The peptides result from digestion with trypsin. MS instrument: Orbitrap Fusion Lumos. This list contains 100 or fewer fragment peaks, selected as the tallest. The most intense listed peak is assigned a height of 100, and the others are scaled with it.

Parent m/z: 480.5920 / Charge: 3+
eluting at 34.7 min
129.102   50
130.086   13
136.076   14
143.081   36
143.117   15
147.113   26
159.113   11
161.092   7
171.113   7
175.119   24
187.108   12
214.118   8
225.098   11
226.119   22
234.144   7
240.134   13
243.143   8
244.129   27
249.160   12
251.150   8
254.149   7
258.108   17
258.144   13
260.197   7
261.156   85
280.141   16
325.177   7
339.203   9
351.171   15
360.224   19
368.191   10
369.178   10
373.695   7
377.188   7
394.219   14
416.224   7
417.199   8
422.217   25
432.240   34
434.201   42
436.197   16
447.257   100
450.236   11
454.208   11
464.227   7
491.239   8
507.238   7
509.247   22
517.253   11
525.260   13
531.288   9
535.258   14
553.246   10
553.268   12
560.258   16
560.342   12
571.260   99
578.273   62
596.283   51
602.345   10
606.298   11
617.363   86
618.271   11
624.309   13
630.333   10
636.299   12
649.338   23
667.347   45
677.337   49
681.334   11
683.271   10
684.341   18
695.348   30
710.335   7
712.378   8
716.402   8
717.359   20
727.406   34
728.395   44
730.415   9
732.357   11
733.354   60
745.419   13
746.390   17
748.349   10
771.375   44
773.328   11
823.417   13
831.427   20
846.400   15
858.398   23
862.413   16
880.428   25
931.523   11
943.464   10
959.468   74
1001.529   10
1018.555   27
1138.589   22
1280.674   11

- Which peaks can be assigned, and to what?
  {"y(4)+": 447.257, "y(6)+": 617.363, "y(2)+": 261.156, "b(7)-H2O+": 578.273, "b(7)+": 596.283, "y(1)-H2O+": 129.102, "b(8)-H2O+": 677.337, "y(7)-NH3+": 728.395, "b(2)+": 143.081, "y(7)-H2O+": 727.406, "b(8)+": 695.348, "y(10)+": 1018.555, "y(2)-NH3+": 244.129, "y(1)+": 147.113, "b(5)+": 422.217, "b(10)+": 880.428, "y(11)-NH3+": 1138.589, "b(6)+": 509.247, "y(3)+": 360.224, "b(10)-H2O+": 862.413, "internal AAH": 280.141, "internal GI-CO": 143.117, "a(5)+": 394.219, "y(1)-NH3+": 130.086, "internal GIS": 258.144, "y(7)+": 745.419, "internal GIS-H2O": 240.134, "y(5)+": 560.342, "internal SV": 187.108, "internal SV-CO": 159.113, "y(9)+": 931.523, "internal HS": 225.098, "y(10)-NH3+": 1001.529, "y(2)-H2O+": 243.143, "b(3)+": 214.118, "b(6)-H2O+": 491.239, "internal GI": 171.113}

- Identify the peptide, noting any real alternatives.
  AAAAHSSVQGISVNK
ID confidence: confident, 99%

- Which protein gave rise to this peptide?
  Short-chain dehydrogenase (g.27318, A0A1B6F671, Cuerna arida), residues 134 to 148.

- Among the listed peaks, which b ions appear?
  b2, b3, b5, b6, b7, b8 and b10.

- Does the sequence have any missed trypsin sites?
  No missed cleavages.